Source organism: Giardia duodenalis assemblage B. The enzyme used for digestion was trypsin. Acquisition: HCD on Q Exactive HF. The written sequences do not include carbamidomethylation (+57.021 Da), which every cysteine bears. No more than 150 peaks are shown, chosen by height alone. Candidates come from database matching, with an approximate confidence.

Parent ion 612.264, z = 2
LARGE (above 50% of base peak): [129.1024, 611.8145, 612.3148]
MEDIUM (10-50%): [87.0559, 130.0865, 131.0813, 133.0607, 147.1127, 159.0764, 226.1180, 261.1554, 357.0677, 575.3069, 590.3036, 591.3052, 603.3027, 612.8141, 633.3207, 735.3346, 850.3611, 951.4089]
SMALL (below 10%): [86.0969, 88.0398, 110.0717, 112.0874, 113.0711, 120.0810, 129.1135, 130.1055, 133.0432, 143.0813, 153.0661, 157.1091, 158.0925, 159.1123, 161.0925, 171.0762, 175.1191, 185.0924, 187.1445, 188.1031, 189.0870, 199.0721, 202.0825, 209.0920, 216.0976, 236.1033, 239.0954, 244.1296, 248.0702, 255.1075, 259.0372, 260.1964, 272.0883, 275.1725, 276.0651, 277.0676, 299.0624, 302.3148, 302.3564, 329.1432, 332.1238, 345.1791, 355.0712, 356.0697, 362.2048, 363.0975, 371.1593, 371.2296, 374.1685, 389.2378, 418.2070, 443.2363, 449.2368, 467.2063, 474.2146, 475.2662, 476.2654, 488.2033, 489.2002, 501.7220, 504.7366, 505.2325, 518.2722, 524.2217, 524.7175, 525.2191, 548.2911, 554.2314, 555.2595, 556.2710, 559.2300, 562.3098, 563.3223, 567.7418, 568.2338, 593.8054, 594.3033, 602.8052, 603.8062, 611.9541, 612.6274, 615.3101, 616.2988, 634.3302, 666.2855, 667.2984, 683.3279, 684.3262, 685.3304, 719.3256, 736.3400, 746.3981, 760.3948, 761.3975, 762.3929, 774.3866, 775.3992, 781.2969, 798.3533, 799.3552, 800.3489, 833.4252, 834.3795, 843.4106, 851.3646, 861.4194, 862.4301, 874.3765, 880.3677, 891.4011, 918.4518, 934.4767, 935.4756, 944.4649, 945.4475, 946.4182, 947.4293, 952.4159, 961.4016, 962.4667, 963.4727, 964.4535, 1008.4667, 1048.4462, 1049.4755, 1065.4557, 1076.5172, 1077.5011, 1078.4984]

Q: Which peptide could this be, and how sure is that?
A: ASNTDCGEELK (high)

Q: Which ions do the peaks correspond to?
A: 86.0969 Imm-L/I, 87.0559 Imm-N, 88.0398 Imm-D, 129.1024 y1-H2O+, 130.0865 y1-NH3+, 130.1055 y1-H2O+ M+1, 131.0813 a2+, 133.0432 Imm-C(cam), 147.1127 y1+, 159.0764 b2+, 255.1075 b3-H2O+, 260.1964 y2+, 371.2296 y3-H2O+, 374.1685 b4+, 389.2378 y3+, 467.2063 y8-H2O++, 524.2217 y9-H2O++, 567.7418 y10-H2O++, 568.2338 y10-NH3++, 575.3069 y5+, 735.3346 y6+, 736.3400 y6+ M+1, 850.3611 y7+, 851.3646 y7+ M+1, 951.4089 y8+, 952.4159 y8+ M+1, 1065.4557 y9+
Probable second peptide in the scan: RNTAFPSSTNK [z=2] - 261.1554 y2+, 362.2048 y3+, 443.2363 b4+, 449.2368 y4+, 590.3036 b5+, 633.3207 y6+, 774.3866 b7+, 861.4194 b8+, 962.4667 b9+, 1076.5172 b10+